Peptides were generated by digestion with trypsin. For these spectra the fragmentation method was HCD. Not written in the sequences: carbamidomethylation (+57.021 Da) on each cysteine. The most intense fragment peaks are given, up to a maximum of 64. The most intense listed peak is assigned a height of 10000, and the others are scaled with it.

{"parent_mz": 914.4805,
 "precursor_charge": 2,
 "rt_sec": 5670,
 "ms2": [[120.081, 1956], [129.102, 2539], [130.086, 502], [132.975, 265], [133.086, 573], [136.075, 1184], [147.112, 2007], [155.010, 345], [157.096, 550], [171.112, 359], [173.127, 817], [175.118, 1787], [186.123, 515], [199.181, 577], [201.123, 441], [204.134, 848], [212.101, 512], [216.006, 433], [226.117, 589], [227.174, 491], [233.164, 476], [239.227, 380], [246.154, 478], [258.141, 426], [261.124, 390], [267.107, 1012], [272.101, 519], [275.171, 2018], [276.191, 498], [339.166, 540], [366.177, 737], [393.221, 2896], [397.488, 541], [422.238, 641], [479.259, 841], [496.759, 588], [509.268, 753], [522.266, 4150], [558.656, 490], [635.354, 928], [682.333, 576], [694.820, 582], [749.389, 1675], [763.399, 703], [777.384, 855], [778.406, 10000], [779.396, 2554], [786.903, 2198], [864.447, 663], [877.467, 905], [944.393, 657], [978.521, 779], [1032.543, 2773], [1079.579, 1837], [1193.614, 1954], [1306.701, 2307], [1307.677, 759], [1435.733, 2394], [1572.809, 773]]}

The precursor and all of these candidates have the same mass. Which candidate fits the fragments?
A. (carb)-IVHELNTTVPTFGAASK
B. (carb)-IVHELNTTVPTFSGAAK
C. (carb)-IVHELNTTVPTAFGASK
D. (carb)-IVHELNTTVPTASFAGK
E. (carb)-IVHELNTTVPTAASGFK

Chosen: D ((carb)-IVHELNTTVPTASFAGK). b and y ions matched to peaks: 15 for A, 15 for B, 16 for C, 19 for D and 16 for E.

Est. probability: 99%
Annotated peaks:
- 120.081: imm(F)
- 129.102: a1
- 130.086: y1-17
- 147.112: y1
- 157.096: b1
- 173.127: int TV-28
- 186.123: y2-18
- 201.123: int TV
- 204.134: y2
- 258.141: y3-17
- 267.107: int HE
- 275.171: y3
- 366.177: int VHE
- 393.221: b3
- 422.238: y4
- 479.259: int VHEL
- 509.268: y5
- 522.266: b4
- 635.354: b5
- 749.389: b6
- 778.406: y8
- 786.903: y15^2+
- 877.467: y9
- 978.521: y10
- 1032.543: b9-18
- 1079.579: y11
- 1193.614: y12
- 1306.701: y13
- 1435.733: y14
- 1572.809: y15